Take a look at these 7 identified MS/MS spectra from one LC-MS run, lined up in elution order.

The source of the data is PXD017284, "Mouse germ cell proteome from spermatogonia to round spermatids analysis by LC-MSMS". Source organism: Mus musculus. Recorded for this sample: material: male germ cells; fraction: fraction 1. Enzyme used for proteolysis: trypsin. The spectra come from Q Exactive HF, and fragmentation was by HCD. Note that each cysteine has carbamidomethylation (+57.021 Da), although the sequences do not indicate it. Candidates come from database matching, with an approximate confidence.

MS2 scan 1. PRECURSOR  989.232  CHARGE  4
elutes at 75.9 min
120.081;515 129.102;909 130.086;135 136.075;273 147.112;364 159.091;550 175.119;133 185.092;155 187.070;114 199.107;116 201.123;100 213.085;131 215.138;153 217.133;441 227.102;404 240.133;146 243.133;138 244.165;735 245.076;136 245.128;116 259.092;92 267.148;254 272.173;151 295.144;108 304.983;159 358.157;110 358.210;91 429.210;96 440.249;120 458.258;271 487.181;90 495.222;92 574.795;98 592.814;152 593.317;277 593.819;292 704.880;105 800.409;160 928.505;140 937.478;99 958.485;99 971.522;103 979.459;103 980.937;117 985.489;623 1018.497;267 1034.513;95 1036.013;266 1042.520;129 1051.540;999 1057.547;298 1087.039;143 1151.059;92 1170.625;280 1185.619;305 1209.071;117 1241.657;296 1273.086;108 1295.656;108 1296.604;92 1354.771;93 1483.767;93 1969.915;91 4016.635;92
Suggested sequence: KLESPPPSTNPFLEDETTPEMEELALEKGELEQPK at M+1, very likely
Modified residues: none
From protein: Vacuolar protein sorting-associated protein 53 homolog (Vps53, Q8CCB4)
Residues: 374-408
Measured neutral mass: 3952.899 Da (M+1 peak)
Annotation:
120.081;515(immonium F) 129.102;909(y1-H2O) 130.086;135(y1-NH3) 136.075;273(unassigned) 147.112;364(y1) 159.091;550(unassigned) 175.119;133(unassigned) 185.092;155(int SP) 187.070;114(int GE) 199.107;116(int TP) 201.123;100(unassigned) 213.085;131(unassigned) 215.138;153(int LE-CO) 217.133;441(int PF-CO) 227.102;404(int PE) 240.133;146(unassigned) 243.133;138(int LE) 244.165;735(y2) 245.076;136(int ED) 245.128;116(int PF) 259.092;92(int EE) 267.148;254(unassigned) 272.173;151(unassigned) 295.144;108(unassigned) 304.983;159(unassigned) 358.157;110(int LED) 358.210;91(int PFL) 429.210;96(unassigned) 440.249;120(b4-H2O) 458.258;271(b4) 487.181;90(int PEME) 495.222;92(unassigned) 574.795;98(b11 2+) 592.814;152(unassigned) 593.317;277(unassigned) 593.819;292(unassigned) 704.880;105(b13 2+) 800.409;160(y7) 928.505;140(y8) 937.478;99(b9) 958.485;99(unassigned) 971.522;103(unassigned) 979.459;103(unassigned) 980.937;117(unassigned) 985.489;623(y17 2+) 1018.497;267(unassigned) 1034.513;95(b10-NH3) 1036.013;266(y18 2+) 1042.520;129(unassigned) 1051.540;999(b10) 1057.547;298(y9) 1087.039;143(unassigned) 1151.059;92(y20 2+) 1170.625;280(y10) 1185.619;305(unassigned) 1209.071;117(unassigned) 1241.657;296(y11) 1273.086;108(y22 2+) 1295.656;108(b12) 1296.604;92(unassigned) 1354.771;93(y12) 1483.767;93(y13) 1969.915;91(unassigned) 4016.635;92(unassigned)

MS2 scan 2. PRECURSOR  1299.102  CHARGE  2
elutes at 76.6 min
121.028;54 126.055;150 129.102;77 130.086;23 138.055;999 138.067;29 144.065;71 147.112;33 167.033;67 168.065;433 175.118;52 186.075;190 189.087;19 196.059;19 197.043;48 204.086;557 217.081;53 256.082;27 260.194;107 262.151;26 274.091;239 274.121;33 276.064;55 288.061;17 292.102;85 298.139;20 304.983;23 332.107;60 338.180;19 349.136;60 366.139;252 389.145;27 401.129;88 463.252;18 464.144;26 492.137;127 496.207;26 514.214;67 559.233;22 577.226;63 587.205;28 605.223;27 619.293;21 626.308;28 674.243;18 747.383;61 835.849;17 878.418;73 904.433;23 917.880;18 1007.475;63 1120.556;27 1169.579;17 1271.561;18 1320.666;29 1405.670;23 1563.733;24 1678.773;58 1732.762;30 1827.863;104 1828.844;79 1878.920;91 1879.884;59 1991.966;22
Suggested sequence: SEDCILSLDNESLLEMKDEDLK at M+1, near certain
Modified residues: only the fixed ones
From protein: Wings apart-like protein homolog (Wapl, Q65Z40)
Residues: 253-274
Measured neutral mass: 2596.189 Da (M+1 peak)
Annotation:
121.028;54(unassigned) 126.055;150(unassigned) 129.102;77(y1-H2O) 130.086;23(y1-NH3) 138.055;999(unassigned) 138.067;29(unassigned) 144.065;71(unassigned) 147.112;33(y1) 167.033;67(unassigned) 168.065;433(unassigned) 175.118;52(unassigned) 186.075;190(unassigned) 189.087;19(a2) 196.059;19(unassigned) 197.043;48(unassigned) 204.086;557(unassigned) 217.081;53(b2) 256.082;27(unassigned) 260.194;107(y2) 262.151;26(unassigned) 274.091;239(unassigned) 274.121;33(unassigned) 276.064;55(unassigned) 288.061;17(unassigned) 292.102;85(unassigned) 298.139;20(unassigned) 304.983;23(unassigned) 332.107;60(b3) 338.180;19(unassigned) 349.136;60(unassigned) 366.139;252(unassigned) 389.145;27(unassigned) 401.129;88(unassigned) 463.252;18(unassigned) 464.144;26(a4) 492.137;127(b4) 496.207;26(unassigned) 514.214;67(unassigned) 559.233;22(unassigned) 577.226;63(a5) 587.205;28(b5-H2O) 605.223;27(b5) 619.293;21(y5) 626.308;28(unassigned) 674.243;18(unassigned) 747.383;61(y6) 835.849;17(unassigned) 878.418;73(y7) 904.433;23(unassigned) 917.880;18(unassigned) 1007.475;63(y8) 1120.556;27(y9) 1169.579;17(unassigned) 1271.561;18(unassigned) 1320.666;29(y11) 1405.670;23(unassigned) 1563.733;24(y13) 1678.773;58(y14) 1732.762;30(unassigned) 1827.863;104(unassigned) 1828.844;79(unassigned) 1878.920;91(y16) 1879.884;59(unassigned) 1991.966;22(y17)

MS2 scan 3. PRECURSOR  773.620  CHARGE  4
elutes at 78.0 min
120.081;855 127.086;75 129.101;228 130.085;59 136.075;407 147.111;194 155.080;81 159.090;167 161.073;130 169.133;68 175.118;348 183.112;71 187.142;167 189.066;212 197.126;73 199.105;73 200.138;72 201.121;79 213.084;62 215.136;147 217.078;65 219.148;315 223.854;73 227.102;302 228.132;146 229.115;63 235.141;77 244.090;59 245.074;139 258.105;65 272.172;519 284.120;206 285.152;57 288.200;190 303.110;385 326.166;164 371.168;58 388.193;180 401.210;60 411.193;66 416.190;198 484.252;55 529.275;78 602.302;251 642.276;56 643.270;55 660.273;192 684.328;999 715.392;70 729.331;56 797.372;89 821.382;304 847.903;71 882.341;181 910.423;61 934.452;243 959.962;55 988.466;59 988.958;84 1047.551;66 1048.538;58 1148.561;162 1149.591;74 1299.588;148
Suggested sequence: GMNLLGGDENLGPEVGMQETLLHPGEEPR at M+2, very likely
Modified residues: none
From protein: Protein SON (Son, Q9QX47)
Residues: 1515-1543
Measured neutral mass: 3090.451 Da (M+2 peak)
Annotation:
120.081;855(unassigned) 127.086;75(unassigned) 129.101;228(unassigned) 130.085;59(unassigned) 136.075;407(unassigned) 147.111;194(unassigned) 155.080;81(unassigned) 159.090;167(unassigned) 161.073;130(a2) 169.133;68(unassigned) 175.118;348(y1) 183.112;71(unassigned) 187.142;167(unassigned) 189.066;212(b2) 197.126;73(unassigned) 199.105;73(unassigned) 200.138;72(unassigned) 201.121;79(unassigned) 213.084;62(unassigned) 215.136;147(unassigned) 217.078;65(unassigned) 219.148;315(unassigned) 223.854;73(unassigned) 227.102;302(unassigned) 228.132;146(int LGG) 229.115;63(unassigned) 235.141;77(unassigned) 244.090;59(unassigned) 245.074;139(unassigned) 258.105;65(unassigned) 272.172;519(y2) 284.120;206(int GPE) 285.152;57(int NLG) 288.200;190(unassigned) 303.110;385(b3) 326.166;164(int PEV) 371.168;58(unassigned) 388.193;180(unassigned) 401.210;60(y3) 411.193;66(y7 2+) 416.190;198(b4) 484.252;55(unassigned) 529.275;78(b5) 602.302;251(unassigned) 642.276;56(unassigned) 643.270;55(unassigned) 660.273;192(unassigned) 684.328;999(y6) 715.392;70(unassigned) 729.331;56(unassigned) 797.372;89(y14 2+) 821.382;304(y7) 847.903;71(unassigned) 882.341;181(unassigned) 910.423;61(unassigned) 934.452;243(y8) 959.962;55(y17 2+) 988.466;59(y18 2+) 988.958;84(unassigned) 1047.551;66(y9) 1048.538;58(unassigned) 1148.561;162(unassigned) 1149.591;74(unassigned) 1299.588;148(unassigned)

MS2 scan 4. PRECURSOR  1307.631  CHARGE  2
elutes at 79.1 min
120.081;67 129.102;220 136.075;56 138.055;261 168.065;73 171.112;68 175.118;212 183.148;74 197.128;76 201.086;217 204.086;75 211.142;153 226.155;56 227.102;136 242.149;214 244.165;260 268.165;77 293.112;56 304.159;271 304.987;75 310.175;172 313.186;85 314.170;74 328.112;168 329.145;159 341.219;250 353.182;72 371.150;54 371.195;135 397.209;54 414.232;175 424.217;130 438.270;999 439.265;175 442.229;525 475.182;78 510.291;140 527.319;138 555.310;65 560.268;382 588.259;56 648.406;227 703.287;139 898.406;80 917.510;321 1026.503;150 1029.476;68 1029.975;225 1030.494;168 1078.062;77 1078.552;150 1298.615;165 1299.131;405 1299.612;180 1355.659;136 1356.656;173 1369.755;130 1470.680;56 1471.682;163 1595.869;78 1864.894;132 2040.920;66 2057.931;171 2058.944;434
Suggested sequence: AELGALPDDFIDSLEKTDEDKYK at M+2, near certain
Modified residues: none
From protein: Neurolysin, mitochondrial (Nln, Q91YP2)
Residues: 218-240
Measured neutral mass: 2613.247 Da (M+2 peak)
Annotation:
120.081;67(immonium F) 129.102;220(y1-H2O) 136.075;56(immonium Y) 138.055;261(unassigned) 168.065;73(unassigned) 171.112;68(unassigned) 175.118;212(unassigned) 183.148;74(unassigned) 197.128;76(unassigned) 201.086;217(b2) 204.086;75(unassigned) 211.142;153(unassigned) 226.155;56(unassigned) 227.102;136(unassigned) 242.149;214(int LGA) 244.165;260(unassigned) 268.165;77(unassigned) 293.112;56(unassigned) 304.159;271(unassigned) 304.987;75(unassigned) 310.175;172(y2) 313.186;85(unassigned) 314.170;74(b3) 328.112;168(int PDD) 329.145;159(unassigned) 341.219;250(unassigned) 353.182;72(b4-H2O) 371.150;54(unassigned) 371.195;135(b4) 397.209;54(unassigned) 414.232;175(a5) 424.217;130(b5-H2O) 438.270;999(y3) 439.265;175(unassigned) 442.229;525(b5) 475.182;78(int PDDF) 510.291;140(unassigned) 527.319;138(a6) 555.310;65(b6) 560.268;382(unassigned) 588.259;56(int PDDFI) 648.406;227(unassigned) 703.287;139(int PDDFID) 898.406;80(y7) 917.510;321(unassigned) 1026.503;150(y8) 1029.476;68(b10) 1029.975;225(unassigned) 1030.494;168(b19 2+) 1078.062;77(unassigned) 1078.552;150(unassigned) 1298.615;165(unassigned) 1299.131;405(unassigned) 1299.612;180(unassigned) 1355.659;136(y11) 1356.656;173(y11 13C) 1369.755;130(unassigned) 1470.680;56(y12) 1471.682;163(y12 13C) 1595.869;78(unassigned) 1864.894;132(unassigned) 2040.920;66(y17-NH3) 2057.931;171(y17) 2058.944;434(y17 13C)

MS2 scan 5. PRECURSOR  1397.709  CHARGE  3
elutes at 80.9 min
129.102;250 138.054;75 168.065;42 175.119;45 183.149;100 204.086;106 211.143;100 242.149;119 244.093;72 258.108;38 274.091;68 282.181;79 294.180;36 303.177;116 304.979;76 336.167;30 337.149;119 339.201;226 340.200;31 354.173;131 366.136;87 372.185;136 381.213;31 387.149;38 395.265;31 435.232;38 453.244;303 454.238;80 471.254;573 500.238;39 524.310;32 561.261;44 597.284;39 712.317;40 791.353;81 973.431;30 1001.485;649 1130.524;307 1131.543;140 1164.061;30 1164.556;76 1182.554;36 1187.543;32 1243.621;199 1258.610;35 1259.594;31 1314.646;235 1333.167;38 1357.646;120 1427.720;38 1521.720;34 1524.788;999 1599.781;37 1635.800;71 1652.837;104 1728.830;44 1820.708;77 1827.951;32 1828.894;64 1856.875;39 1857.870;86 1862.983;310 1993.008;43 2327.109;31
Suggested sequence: ENKVPEELQDKEFAAVLQEEPLQPLALEPLTEEEQR at M+2, very likely
Modified residues: none
From protein: GRB10-interacting GYF protein 1 (Gigyf1, Q99MR1)
Residues: 53-88
Measured neutral mass: 4190.105 Da (M+2 peak)
Annotation:
129.102;250(unassigned) 138.054;75(unassigned) 168.065;42(unassigned) 175.119;45(y1) 183.149;100(int PL-CO) 204.086;106(unassigned) 211.143;100(int PL) 242.149;119(int LQ) 244.093;72(b2) 258.108;38(int QE) 274.091;68(unassigned) 282.181;79(int PLA) 294.180;36(unassigned) 303.177;116(y2) 304.979;76(unassigned) 336.167;30(unassigned) 337.149;119(y5-NH3 2+) 339.201;226(int PLQ) 340.200;31(unassigned) 354.173;131(b3-H2O) 366.136;87(unassigned) 372.185;136(b3) 381.213;31(unassigned) 387.149;38(int QEE) 395.265;31(int PLAL) 435.232;38(unassigned) 453.244;303(b4-H2O) 454.238;80(unassigned) 471.254;573(b4) 500.238;39(unassigned) 524.310;32(int PLALE) 561.261;44(y4) 597.284;39(int PEELQ) 712.317;40(int PEELQD) 791.353;81(y6) 973.431;30(unassigned) 1001.485;649(y8) 1130.524;307(y9) 1131.543;140(unassigned) 1164.061;30(b20 2+) 1164.556;76(b10-H2O) 1182.554;36(b10) 1187.543;32(unassigned) 1243.621;199(y10) 1258.610;35(unassigned) 1259.594;31(unassigned) 1314.646;235(y11) 1333.167;38(b23 2+) 1357.646;120(unassigned) 1427.720;38(y12) 1521.720;34(unassigned) 1524.788;999(y13) 1599.781;37(unassigned) 1635.800;71(y14-NH3) 1652.837;104(y14) 1728.830;44(b15) 1820.708;77(unassigned) 1827.951;32(unassigned) 1828.894;64(unassigned) 1856.875;39(unassigned) 1857.870;86(unassigned) 1862.983;310(y16) 1993.008;43(unassigned) 2327.109;31(b20)

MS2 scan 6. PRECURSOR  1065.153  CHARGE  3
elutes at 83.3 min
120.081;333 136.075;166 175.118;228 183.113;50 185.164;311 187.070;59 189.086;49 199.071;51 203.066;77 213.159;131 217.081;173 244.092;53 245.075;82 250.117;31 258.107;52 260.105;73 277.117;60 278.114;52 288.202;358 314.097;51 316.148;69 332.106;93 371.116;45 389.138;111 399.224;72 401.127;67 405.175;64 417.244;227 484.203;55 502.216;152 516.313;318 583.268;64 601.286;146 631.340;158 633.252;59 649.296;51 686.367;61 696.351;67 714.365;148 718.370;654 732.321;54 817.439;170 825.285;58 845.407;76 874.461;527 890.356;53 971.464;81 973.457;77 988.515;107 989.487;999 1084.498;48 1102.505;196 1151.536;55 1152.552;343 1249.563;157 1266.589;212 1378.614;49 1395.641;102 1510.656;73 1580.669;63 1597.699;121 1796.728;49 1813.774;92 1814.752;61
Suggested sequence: VIGESDIM[Oxidation]QEFLSESDENYN[Deamidated]GVSDVELR at M+2, very likely
Modified residues: oxidation on M8 and deamidation on N20
From protein: Sorting nexin-27 (Snx27, Q3UHD6)
Residues: 249-276
Measured neutral mass: 3192.437 Da (M+2 peak)
Annotation:
120.081;333(immonium F) 136.075;166(immonium Y) 175.118;228(y1) 183.113;50(unassigned) 185.164;311(a2) 187.070;59(int GE) 189.086;49(int ES-CO) 199.071;51(int ES-H2O) 203.066;77(int SD) 213.159;131(b2) 217.081;173(int ES) 244.092;53(int EN) 245.075;82(int DE) 250.117;31(int NY-CO) 258.107;52(int QE) 260.105;73(unassigned) 277.117;60(int EF) 278.114;52(int NY) 288.202;358(y2) 314.097;51(int ESD-H2O) 316.148;69(int SDI) 332.106;93(int ESD) 371.116;45(unassigned) 389.138;111(unassigned) 399.224;72(b4) 401.127;67(unassigned) 405.175;64(int QEF) 417.244;227(y3) 484.203;55(unassigned) 502.216;152(unassigned) 516.313;318(y4) 583.268;64(b6-H2O) 601.286;146(b6) 631.340;158(y5) 633.252;59(unassigned) 649.296;51(unassigned) 686.367;61(a7) 696.351;67(b7-H2O) 714.365;148(b7) 718.370;654(y6) 732.321;54(unassigned) 817.439;170(y7) 825.285;58(unassigned) 845.407;76(unassigned) 874.461;527(y8) 890.356;53(unassigned) 971.464;81(unassigned) 973.457;77(unassigned) 988.515;107(unassigned) 989.487;999(y9) 1084.498;48(unassigned) 1102.505;196(unassigned) 1151.536;55(unassigned) 1152.552;343(y10) 1249.563;157(y11-NH3) 1266.589;212(y11) 1378.614;49(y12-NH3) 1395.641;102(y12) 1510.656;73(y13) 1580.669;63(y14-NH3) 1597.699;121(y14) 1796.728;49(y16-NH3) 1813.774;92(y16) 1814.752;61(unassigned)

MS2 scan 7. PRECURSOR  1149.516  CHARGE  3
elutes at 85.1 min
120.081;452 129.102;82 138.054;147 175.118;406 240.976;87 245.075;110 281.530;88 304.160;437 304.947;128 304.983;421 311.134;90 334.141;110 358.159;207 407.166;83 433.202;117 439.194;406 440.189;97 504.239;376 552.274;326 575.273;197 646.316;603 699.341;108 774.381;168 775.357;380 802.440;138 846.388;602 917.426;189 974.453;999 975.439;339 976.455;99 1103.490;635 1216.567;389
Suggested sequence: LEDLSVDEFLASGFESGSESELEGAAEAAAEER at M+2, very likely
Modified residues: none
From protein: NOC2 like nucleolar associated transcriptional repressor (Noc2l, J3QK52)
Residues: 11-43
Measured neutral mass: 3445.526 Da (M+2 peak)
Annotation:
120.081;452(immonium F) 129.102;82(unassigned) 138.054;147(unassigned) 175.118;406(y1) 240.976;87(unassigned) 245.075;110(int ED) 281.530;88(unassigned) 304.160;437(y2) 304.947;128(unassigned) 304.983;421(unassigned) 311.134;90(unassigned) 334.141;110(int GFE) 358.159;207(b3) 407.166;83(unassigned) 433.202;117(y3) 439.194;406(unassigned) 440.189;97(unassigned) 504.239;376(y4) 552.274;326(unassigned) 575.273;197(y5) 646.316;603(y6) 699.341;108(unassigned) 774.381;168(unassigned) 775.357;380(y7) 802.440;138(unassigned) 846.388;602(y8) 917.426;189(y9) 974.453;999(y10) 975.439;339(unassigned) 976.455;99(unassigned) 1103.490;635(y11) 1216.567;389(y12)